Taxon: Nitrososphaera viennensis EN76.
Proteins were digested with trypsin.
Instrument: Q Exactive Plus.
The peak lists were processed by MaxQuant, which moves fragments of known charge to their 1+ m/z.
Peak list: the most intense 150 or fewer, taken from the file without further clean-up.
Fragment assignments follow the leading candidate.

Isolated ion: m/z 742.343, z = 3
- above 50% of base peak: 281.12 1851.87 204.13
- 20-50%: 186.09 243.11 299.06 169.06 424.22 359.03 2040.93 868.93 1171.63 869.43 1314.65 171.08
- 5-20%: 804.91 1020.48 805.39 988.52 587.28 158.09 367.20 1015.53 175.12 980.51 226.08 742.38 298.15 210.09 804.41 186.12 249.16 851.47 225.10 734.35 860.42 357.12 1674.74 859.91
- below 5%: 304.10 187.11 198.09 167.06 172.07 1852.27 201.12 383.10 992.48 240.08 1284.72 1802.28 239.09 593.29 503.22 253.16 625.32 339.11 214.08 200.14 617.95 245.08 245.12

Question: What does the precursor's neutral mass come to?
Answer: Subtract 1.00728 from the m/z and multiply the result by 3: 2224.007 Da.

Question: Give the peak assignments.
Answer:
158.09: a(2)
169.06: b(2)-NH3
172.07: int NG
186.09: b(2)
186.12: y(2)-H2O
187.11: y(2)-NH3
204.13: y(2)
225.10: b(3)-H2O
226.08: b(3)-NH3
243.11: b(3)
245.08: int DE
304.10: int GMD
357.12: b(4)-NH3
367.20: y(3)
424.22: y(4)
587.28: y(5)
593.29: int C(+57.02)YIR
734.35: y(6)
804.41: y(13)²⁺
805.39: y(7)
859.91: y(14)-H2O²⁺
868.93: y(14)²⁺
869.43: y(14)²⁺ isotope
1015.53: y(9)
1020.48: y(17)²⁺
1171.63: y(10)
1284.72: y(11)
1851.87: y(15)

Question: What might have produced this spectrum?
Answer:
* ANGMDEC(+57.02)YIRPIAFYGYGK, probability 0.99

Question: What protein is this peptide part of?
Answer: Branched-chain-amino-acid aminotransferase (ilvE2, A0A060HII9), residues 89 to 107.

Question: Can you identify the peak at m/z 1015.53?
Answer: The ion y(9) gives the peak at m/z 1015.53; it corresponds to the last 9 residues (PIAFYGYGK), charge 1+.